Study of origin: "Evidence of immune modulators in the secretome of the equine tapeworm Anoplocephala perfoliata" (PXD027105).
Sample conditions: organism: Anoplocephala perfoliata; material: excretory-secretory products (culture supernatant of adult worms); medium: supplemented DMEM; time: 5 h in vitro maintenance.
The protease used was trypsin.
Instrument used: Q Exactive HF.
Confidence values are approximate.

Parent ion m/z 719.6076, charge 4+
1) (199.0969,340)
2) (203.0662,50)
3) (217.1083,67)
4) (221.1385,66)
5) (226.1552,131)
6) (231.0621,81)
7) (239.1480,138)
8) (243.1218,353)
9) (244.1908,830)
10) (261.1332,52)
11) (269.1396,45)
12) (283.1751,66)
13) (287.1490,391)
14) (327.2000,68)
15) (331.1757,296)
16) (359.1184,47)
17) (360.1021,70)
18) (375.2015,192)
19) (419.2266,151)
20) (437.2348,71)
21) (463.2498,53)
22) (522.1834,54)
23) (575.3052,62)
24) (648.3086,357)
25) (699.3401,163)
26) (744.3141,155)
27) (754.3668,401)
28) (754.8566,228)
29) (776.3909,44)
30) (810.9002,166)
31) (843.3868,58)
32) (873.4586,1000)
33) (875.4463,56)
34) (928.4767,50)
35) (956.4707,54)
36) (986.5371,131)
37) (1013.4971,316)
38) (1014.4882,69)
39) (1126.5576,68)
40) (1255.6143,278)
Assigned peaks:
y5+ 648.3086
y6+ +K 776.3909
y7+ +P 873.4586
y7++ 437.2348
y8+ +L 986.5371
y9++ +Y 575.3052
y13++ 754.3668
y14++ +L 810.9002
b2+ +DD 231.0621
b3+ +E 360.1021
b6+ +IDR 744.3141
b7+ +V 843.3868
b8+ +L 956.4707
b9+ +G 1013.4971
b10+ +L 1126.5576
b11+ +E 1255.6143
a2+ 203.0662
a8+ 928.4767
int(PK) 226.1552
int(GADD) 359.1184
int(PKPFND) 699.3401
Best hit: DDEIDRVLGLELGADDYLPKPFNDR
Reliability: 0.99
Chemical formula: C126H195N33O44 | Explained intensity: 52% | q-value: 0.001 | Observed mass: 2874.401 Da | Order taken from the database: I4-R6, G13-D16, P21-R25